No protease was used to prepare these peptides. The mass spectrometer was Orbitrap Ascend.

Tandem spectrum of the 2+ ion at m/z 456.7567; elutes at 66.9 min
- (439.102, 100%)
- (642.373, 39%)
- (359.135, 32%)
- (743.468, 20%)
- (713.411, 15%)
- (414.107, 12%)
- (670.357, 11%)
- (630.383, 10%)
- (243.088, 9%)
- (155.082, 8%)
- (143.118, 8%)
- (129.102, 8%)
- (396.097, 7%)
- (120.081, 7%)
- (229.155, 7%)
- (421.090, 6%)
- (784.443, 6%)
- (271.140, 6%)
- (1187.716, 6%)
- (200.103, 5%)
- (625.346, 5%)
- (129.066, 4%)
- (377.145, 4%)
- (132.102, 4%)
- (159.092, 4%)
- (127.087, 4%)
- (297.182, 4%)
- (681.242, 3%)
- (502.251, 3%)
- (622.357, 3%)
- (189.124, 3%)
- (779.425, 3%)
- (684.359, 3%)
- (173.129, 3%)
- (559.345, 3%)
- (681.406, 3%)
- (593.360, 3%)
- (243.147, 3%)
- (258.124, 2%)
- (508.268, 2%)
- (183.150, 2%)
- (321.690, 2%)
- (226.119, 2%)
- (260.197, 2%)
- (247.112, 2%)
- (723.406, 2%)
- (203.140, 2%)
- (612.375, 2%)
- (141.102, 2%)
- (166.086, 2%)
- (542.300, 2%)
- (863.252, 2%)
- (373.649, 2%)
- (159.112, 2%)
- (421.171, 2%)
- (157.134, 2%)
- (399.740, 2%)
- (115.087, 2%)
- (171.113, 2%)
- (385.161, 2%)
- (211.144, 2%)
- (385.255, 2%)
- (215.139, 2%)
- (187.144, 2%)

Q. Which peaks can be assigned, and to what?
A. 132.102 y1 | 229.155 y2 | 385.255 y3 | 642.373 y5 | 321.690 y5²⁺ | 713.411 y6 | 784.443 y7 | 129.066 b2 | 200.103 b3 | 271.140 b4 | 684.359 b7 | 211.144 y2-H2O | 625.346 y5-NH3 | 243.147 a4 | 159.092 immonium W

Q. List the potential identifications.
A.
#1 GAAAWARPL: high, 99%